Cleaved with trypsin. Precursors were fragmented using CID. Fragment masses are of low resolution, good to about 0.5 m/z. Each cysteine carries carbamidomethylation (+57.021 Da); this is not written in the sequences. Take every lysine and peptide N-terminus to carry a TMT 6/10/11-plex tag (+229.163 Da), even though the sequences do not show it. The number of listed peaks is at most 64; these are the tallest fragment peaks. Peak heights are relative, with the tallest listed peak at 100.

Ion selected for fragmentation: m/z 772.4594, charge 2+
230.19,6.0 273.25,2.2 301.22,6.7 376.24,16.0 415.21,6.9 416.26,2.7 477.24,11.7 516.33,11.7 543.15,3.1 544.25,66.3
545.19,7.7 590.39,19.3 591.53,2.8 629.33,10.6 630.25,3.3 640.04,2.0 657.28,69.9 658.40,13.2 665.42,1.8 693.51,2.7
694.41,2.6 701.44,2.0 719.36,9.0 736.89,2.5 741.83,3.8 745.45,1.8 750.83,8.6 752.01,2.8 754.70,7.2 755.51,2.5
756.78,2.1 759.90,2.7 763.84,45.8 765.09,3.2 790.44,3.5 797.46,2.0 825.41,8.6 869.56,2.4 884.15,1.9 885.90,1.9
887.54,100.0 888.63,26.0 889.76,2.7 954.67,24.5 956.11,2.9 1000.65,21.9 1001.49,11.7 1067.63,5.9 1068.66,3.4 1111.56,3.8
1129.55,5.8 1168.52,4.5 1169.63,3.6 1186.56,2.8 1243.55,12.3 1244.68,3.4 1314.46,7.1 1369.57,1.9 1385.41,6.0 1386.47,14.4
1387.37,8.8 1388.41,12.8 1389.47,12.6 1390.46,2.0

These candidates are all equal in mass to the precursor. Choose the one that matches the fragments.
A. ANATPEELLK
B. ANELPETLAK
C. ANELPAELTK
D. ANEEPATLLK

Option C.

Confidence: 99%
Ions assigned:
m/z 273.25: a_1
m/z 301.22: b_1
m/z 376.24: y_1
m/z 415.21: b_2
m/z 416.26: b_2 isotope
m/z 477.24: y_2
m/z 516.33: a_3
m/z 544.25: b_3
m/z 545.19: b_3 isotope
m/z 590.39: y_3
m/z 591.53: y_3 isotope
m/z 629.33: a_4
m/z 657.28: b_4
m/z 658.40: b_4 isotope
m/z 701.44: y_4-H2O
m/z 719.36: y_4
m/z 763.84: p-H2O++
m/z 790.44: y_5
m/z 797.46: a_6
m/z 825.41: b_6
m/z 869.56: y_6-H2O
m/z 887.54: y_6
m/z 888.63: y_6 isotope
m/z 954.67: b_7
m/z 1000.65: y_7
m/z 1001.49: y_7 isotope
m/z 1067.63: b_8
m/z 1068.66: b_8 isotope
m/z 1111.56: y_8-H2O
m/z 1129.55: y_8
m/z 1168.52: b_9
m/z 1169.63: b_9 isotope
m/z 1243.55: y_9
m/z 1244.68: y_9 isotope